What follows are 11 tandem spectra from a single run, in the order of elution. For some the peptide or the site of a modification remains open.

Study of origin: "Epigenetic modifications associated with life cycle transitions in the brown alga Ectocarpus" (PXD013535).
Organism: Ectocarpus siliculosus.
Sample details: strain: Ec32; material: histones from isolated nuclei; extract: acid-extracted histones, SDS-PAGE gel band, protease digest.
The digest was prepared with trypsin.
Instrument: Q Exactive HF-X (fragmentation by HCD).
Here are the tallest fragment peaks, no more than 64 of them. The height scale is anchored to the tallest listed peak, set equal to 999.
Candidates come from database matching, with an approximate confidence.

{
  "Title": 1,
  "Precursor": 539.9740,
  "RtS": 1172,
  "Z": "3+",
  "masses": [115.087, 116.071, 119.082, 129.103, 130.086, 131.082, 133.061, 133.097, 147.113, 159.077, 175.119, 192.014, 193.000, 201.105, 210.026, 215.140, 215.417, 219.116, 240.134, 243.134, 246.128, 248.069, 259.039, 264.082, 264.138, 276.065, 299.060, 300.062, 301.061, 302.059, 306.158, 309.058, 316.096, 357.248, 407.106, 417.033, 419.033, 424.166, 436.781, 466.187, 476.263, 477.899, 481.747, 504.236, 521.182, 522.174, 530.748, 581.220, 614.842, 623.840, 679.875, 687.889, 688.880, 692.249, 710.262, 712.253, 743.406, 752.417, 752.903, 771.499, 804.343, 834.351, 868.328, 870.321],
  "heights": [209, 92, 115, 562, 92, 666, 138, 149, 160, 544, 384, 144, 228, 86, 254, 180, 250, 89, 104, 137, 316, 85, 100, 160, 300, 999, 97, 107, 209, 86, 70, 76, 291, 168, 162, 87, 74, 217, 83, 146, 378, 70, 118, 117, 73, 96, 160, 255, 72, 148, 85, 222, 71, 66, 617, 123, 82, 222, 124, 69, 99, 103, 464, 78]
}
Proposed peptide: IEKMNETGTKKPIK at M+1, strong, 90%
Modified residues: none; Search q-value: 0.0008
Peaks accounted for: {"129.10": "y1-H2O", "130.09": "y1-NH3", "147.11": "y1", "215.14": "a2", "243.13": "b2", "357.25": "y3", "436.78": "y8++", "614.84": "y11-H2O++", "623.84": "y11++", "687.89": "y12++", "743.41": "y13-H2O++", "752.42": "y13++", "771.50": "y7"}

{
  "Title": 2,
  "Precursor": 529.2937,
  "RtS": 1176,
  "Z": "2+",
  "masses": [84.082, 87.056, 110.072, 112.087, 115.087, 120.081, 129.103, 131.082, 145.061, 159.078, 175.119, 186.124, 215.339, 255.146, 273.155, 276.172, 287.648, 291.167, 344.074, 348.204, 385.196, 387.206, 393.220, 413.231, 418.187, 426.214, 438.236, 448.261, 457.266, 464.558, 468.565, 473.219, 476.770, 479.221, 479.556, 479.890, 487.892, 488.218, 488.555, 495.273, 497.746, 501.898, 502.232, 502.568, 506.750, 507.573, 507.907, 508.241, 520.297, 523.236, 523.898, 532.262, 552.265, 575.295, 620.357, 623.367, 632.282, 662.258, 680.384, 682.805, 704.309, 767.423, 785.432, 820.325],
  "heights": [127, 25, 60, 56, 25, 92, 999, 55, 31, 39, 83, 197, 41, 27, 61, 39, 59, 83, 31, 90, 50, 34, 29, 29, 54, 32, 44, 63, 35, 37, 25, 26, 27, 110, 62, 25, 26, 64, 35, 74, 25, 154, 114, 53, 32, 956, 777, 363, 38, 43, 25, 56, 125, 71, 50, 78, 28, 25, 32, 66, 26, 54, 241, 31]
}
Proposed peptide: SGKPLHFKGS, very strong, 99%
Modified residues: none; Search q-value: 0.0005
Peaks accounted for: {"84.08": "imm K-NH3", "110.07": "imm H", "120.08": "imm F", "145.06": "b2", "255.15": "b3-H2O", "273.16": "b3", "291.17": "y3", "393.22": "y7++", "438.24": "y4", "448.26": "b8++", "457.27": "y8++", "476.77": "b9++", "575.30": "y5", "620.36": "b6", "767.42": "b7", "785.43": "y7"}

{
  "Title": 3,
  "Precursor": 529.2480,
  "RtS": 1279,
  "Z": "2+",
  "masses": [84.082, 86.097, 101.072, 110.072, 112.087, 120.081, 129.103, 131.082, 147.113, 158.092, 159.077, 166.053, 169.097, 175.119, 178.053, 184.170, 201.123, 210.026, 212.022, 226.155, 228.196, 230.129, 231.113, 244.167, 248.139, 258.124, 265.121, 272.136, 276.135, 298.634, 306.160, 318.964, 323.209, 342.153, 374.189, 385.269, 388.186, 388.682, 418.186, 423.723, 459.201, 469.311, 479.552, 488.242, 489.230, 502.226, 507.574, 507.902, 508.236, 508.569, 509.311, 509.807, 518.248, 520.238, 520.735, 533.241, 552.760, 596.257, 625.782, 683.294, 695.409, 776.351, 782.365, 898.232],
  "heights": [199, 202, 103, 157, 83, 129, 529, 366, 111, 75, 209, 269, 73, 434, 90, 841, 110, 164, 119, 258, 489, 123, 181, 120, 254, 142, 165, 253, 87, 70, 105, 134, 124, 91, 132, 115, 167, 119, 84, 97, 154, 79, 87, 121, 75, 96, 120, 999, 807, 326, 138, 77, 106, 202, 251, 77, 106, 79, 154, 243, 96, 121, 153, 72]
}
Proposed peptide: QFVSHGHVM(ox), very strong, 99%
Modified residues: oxidation on M9; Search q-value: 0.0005
Peaks accounted for: {"101.07": "a1", "110.07": "imm H", "120.08": "imm F", "166.05": "y1", "201.12": "y2-CH4SO", "248.14": "a2", "258.12": "b2-H2O", "265.12": "y2", "276.14": "b2", "298.63": "y5++", "342.15": "y6++", "388.19": "b7-H2O++", "388.68": "b7-NH3++", "459.20": "y4", "520.24": "parent-H2O++", "520.74": "parent-NH3++", "596.26": "y5", "683.29": "y6", "776.35": "b7-NH3", "782.37": "y7"}

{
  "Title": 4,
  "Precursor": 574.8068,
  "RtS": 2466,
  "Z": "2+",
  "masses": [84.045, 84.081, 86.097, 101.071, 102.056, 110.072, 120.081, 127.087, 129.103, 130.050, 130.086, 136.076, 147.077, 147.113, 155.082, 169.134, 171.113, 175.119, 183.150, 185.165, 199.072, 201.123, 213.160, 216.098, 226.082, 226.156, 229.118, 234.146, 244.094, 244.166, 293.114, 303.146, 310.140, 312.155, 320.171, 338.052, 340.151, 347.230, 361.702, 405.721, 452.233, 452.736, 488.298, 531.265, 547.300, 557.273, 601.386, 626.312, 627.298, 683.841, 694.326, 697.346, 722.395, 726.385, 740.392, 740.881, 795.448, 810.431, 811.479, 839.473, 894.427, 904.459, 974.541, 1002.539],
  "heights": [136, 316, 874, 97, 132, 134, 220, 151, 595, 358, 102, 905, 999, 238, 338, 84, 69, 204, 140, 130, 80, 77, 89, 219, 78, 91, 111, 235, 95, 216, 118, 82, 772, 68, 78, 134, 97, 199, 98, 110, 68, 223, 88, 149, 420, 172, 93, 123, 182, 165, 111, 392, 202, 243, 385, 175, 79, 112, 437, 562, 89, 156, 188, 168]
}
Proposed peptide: NRTPLGTVYQ, weak, 60% / something else, weak, 40%
Peaks accounted for: {"84.05": "imm Q-NH3", "86.10": "imm L/I", "101.07": "imm Q", "130.05": "y1-NH3", "136.08": "imm Y", "147.08": "y1", "293.11": "y2-NH3", "310.14": "y2", "361.70": "b7-H2O++", "722.40": "b7-H2O", "811.48": "a8", "839.47": "b8", "974.54": "a9", "1002.54": "b9"}

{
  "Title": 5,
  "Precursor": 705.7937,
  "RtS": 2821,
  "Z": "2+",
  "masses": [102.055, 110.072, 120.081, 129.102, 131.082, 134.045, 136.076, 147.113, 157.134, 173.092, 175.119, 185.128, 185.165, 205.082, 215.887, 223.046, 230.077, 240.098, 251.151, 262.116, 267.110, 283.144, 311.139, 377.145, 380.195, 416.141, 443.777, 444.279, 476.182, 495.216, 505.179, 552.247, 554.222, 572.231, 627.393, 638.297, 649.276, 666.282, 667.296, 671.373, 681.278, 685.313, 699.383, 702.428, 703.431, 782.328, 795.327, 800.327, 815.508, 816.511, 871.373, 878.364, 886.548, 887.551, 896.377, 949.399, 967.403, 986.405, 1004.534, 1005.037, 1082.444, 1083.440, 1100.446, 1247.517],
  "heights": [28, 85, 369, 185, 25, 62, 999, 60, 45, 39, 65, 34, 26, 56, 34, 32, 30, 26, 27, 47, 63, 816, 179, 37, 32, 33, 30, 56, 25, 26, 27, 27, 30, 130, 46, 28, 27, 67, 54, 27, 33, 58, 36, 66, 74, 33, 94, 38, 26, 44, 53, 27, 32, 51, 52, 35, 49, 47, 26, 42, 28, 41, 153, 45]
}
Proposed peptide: YFNDADLHETAD, very strong, 99%
Modified residues: none; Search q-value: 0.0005
Peaks accounted for: {"102.06": "imm E", "110.07": "imm H", "120.08": "imm F", "134.05": "y1", "136.08": "imm Y", "173.09": "int TA", "205.08": "y2", "230.08": "int ND", "251.15": "int LH", "262.12": "int FN", "267.11": "int HE", "283.14": "a2", "311.14": "b2", "377.15": "int FND", "380.20": "int LHE", "416.14": "int NDAD", "495.22": "int DLHE", "554.22": "y5-H2O", "572.23": "y5", "685.31": "y6", "782.33": "y7-H2O", "871.37": "y8", "986.41": "y9", "1082.44": "y10-H2O", "1100.45": "y10", "1247.52": "y11"}

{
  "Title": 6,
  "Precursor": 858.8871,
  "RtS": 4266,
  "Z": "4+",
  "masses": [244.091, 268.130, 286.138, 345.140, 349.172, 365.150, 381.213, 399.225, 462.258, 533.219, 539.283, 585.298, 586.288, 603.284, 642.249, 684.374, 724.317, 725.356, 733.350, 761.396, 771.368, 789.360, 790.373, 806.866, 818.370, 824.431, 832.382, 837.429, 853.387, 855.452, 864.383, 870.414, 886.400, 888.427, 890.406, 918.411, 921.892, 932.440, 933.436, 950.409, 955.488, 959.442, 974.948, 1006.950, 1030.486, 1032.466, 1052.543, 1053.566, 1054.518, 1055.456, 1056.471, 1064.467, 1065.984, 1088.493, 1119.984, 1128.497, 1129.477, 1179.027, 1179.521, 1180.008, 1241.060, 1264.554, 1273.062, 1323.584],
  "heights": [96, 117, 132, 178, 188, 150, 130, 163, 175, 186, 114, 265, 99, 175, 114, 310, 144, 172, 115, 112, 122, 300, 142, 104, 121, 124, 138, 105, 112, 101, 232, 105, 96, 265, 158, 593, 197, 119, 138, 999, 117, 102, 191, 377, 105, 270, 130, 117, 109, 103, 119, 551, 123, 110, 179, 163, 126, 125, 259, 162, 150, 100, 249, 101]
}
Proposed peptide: GM(ox)PTSLWVSTTQDLGDDM(diox)TANLRADMDIDSK, very weak, 35% / something else, moderate, 65%
Peaks accounted for: {"244.09": "int QD", "268.13": "int PTS-H2O", "286.14": "int PTS", "345.14": "int TQD", "349.17": "y3", "399.23": "int PTSL", "462.26": "y4", "539.28": "b6-CH4SO", "603.28": "b6", "684.37": "int PTSLWV", "725.36": "y13++", "789.36": "b7", "806.87": "y14++", "824.43": "b8-CH4SO", "864.38": "y15++", "870.41": "b8-H2O", "888.43": "b8", "921.89": "y16++", "950.41": "y17++", "1006.95": "y18++", "1032.47": "y9-H2O", "1055.46": "y19-H2O++", "1064.47": "y19++", "1119.98": "y20-NH3++", "1128.50": "y20++", "1179.03": "y21++", "1179.52": "y21++ iso1", "1264.55": "y23-NH3++", "1273.06": "y23++"}

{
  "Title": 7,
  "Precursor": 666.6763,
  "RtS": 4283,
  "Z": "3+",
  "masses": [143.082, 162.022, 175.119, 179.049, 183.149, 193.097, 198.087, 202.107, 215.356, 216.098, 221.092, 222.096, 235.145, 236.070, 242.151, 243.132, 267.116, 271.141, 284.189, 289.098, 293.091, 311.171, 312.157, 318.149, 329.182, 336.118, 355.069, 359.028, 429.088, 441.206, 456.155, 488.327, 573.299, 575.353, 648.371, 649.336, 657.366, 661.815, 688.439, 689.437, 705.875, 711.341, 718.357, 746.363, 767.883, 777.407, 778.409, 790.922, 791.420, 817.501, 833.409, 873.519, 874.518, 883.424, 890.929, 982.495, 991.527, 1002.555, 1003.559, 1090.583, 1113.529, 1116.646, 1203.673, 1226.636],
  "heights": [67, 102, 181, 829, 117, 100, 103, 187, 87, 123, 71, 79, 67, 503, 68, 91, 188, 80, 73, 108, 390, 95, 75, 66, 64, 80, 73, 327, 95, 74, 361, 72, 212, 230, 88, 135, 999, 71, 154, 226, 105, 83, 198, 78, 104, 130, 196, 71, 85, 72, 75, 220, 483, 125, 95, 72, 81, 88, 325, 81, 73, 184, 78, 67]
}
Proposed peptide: AAQM(ox)GILALMVHEELNNK, strong, 90%
Modified residues: oxidation on M4; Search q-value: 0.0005
Peaks accounted for: {"143.08": "b2", "271.14": "b3", "649.34": "y11++", "705.88": "y12++", "746.36": "y6", "790.92": "y14++", "791.42": "y14++ iso1", "883.42": "y7", "982.50": "y8", "1113.53": "y9", "1226.64": "y10"}

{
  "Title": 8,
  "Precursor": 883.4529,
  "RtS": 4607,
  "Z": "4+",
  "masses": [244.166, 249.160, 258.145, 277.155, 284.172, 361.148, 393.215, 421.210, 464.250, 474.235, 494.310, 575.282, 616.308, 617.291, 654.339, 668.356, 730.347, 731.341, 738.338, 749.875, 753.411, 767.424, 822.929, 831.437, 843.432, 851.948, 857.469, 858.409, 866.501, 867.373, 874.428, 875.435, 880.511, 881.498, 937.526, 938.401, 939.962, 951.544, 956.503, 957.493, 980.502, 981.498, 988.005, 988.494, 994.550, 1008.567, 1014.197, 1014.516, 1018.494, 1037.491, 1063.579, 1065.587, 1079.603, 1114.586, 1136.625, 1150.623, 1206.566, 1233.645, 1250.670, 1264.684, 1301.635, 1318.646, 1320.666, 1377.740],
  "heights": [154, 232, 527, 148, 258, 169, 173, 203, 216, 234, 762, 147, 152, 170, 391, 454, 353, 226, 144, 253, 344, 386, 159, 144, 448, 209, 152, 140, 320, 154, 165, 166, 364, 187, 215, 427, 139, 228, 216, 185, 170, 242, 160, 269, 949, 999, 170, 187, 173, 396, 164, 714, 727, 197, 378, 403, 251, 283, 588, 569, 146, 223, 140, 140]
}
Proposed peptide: GSIYATANIC(cam)PHLGTPLDQGSINAAGALVC(pam)PLHK, weak, 40% / something else, weak, 60%
Peaks accounted for: {"258.15": "b3", "284.17": "y2", "393.22": "a4", "421.21": "b4", "474.24": "b5-H2O", "494.31": "y4", "575.28": "b6-H2O", "668.36": "y5", "767.42": "y6", "874.43": "b9-NH3", "875.44": "b17-NH3++", "880.51": "y7", "951.54": "y8", "1008.57": "y9", "1079.60": "y10", "1264.68": "y12", "1320.67": "y25++"}

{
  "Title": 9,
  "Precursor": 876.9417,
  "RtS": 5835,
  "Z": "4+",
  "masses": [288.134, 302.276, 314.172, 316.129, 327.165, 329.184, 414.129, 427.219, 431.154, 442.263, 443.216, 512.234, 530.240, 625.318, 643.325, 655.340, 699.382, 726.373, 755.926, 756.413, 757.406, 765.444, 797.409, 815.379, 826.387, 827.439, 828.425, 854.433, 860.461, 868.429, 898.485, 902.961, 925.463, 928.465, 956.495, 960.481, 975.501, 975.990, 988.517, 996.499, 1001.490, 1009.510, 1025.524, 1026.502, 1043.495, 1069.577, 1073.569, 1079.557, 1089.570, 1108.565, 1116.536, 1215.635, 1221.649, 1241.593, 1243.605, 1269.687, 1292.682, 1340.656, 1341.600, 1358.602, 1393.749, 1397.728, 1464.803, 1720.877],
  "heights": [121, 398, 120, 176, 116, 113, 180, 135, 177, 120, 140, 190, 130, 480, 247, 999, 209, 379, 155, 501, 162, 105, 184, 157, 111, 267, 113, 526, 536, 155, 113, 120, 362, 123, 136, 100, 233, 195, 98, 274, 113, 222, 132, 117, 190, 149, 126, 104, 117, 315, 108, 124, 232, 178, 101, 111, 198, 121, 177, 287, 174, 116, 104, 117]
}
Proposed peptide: WEDISVDRELDPVTEPSAATAIVEDVLDKYK at M+1, strong, 90%
Modified residues: none; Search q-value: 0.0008
Peaks accounted for: {"288.13": "a2", "316.13": "b2", "327.17": "int PSAA", "427.22": "int PVTE", "431.15": "b3", "765.44": "y6", "860.46": "y16++", "925.46": "y25+++", "975.50": "y18++", "1009.51": "y8", "1073.57": "y20++", "1108.57": "y9", "1221.65": "y10", "1243.61": "b10", "1292.68": "y11", "1341.60": "b11-NH3", "1358.60": "b11", "1393.75": "y12", "1464.80": "y13"}

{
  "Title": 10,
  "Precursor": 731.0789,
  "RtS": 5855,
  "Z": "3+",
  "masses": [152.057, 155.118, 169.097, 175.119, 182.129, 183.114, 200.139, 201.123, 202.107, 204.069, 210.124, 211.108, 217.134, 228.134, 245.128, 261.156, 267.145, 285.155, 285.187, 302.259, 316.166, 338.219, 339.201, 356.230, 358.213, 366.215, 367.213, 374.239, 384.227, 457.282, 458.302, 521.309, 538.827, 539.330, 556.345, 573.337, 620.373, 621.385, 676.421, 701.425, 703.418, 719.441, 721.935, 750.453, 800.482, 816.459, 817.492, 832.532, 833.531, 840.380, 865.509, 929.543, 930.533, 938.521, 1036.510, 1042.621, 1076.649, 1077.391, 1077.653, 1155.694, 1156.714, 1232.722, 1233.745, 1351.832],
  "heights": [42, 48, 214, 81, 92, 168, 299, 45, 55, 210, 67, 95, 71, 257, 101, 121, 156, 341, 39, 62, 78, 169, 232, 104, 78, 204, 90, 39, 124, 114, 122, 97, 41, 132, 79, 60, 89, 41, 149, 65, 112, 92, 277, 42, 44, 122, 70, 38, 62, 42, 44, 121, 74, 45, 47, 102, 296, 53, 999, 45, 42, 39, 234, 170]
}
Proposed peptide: PAFFETFPVILIDKDGIIR, very strong, 99%
Modified residues: none; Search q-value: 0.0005
Peaks accounted for: {"169.10": "b2", "175.12": "y1", "316.17": "b3", "458.30": "y4", "573.34": "y5", "676.42": "y12++", "701.43": "y6", "800.48": "y14++", "816.46": "y7", "840.38": "b7", "929.54": "y8", "938.52": "y16++", "1036.51": "b9", "1042.62": "y9", "1155.69": "y10", "1351.83": "y12"}

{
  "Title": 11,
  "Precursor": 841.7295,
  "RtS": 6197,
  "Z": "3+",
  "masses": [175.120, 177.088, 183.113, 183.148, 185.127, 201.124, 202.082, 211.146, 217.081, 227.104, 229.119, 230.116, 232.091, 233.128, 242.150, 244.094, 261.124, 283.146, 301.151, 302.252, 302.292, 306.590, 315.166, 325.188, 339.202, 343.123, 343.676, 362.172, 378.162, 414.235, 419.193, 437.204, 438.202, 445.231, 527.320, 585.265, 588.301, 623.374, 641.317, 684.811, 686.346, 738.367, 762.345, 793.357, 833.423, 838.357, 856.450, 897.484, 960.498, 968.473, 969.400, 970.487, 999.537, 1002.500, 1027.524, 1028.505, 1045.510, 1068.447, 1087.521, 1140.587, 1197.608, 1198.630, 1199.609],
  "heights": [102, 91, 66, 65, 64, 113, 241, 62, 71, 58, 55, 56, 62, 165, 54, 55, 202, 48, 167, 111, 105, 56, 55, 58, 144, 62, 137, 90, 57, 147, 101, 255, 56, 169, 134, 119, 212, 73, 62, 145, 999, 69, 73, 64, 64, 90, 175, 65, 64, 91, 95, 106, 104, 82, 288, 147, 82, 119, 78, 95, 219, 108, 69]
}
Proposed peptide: LAM(ox)C(pam)AFGGMVTQAVLTNSGFPYTG, very weak, 35% / something else, moderate, 65%
Peaks accounted for: {"177.09": "y2", "185.13": "b2", "419.19": "y4-H2O", "437.20": "y4", "838.36": "b8", "969.40": "b9", "1068.45": "b10"}